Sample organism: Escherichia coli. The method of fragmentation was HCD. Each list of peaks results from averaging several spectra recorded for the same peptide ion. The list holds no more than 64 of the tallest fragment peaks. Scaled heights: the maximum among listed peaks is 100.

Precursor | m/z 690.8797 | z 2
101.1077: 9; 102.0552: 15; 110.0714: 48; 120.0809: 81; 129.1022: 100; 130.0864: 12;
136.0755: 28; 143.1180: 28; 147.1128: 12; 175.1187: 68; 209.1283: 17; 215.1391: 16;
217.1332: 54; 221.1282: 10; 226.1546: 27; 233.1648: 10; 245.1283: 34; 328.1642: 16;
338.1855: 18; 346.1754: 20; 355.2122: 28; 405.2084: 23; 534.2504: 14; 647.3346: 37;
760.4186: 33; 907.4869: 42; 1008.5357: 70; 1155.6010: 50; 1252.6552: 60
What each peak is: 175.1187 -> y1 +R; 405.2084 -> y3 +TE; 534.2504 -> y4 +E; 647.3346 -> y5 +L; 760.4186 -> y6 +I; 907.4869 -> y7 +F; 1008.5357 -> y8 +T; 1155.6010 -> y9 +F; 1252.6552 -> y10 +P; 226.1546 -> b2 +KP; 209.1283 -> b2-NH3; 355.2122 -> b3-H2O; 101.1077 -> a1; 217.1332 -> PF-CO internal; 245.1283 -> PF internal; 328.1642 -> PFT-H2O internal; 346.1754 -> PFT internal; 102.0552 -> E immonium; 120.0809 -> F immonium
Call: KPFTFILETER (99%)
PTMs: none
Formula: C65H101N15O18
Calculated monoisotopic mass: 1379.7449 Da
Explained intensity: 71%
Cleavages seen: 9 of 10
Source protein: TraK lipoprotein (traK, P41066)
Location: 87-97
Order not fixed by the main ion series: T9-E10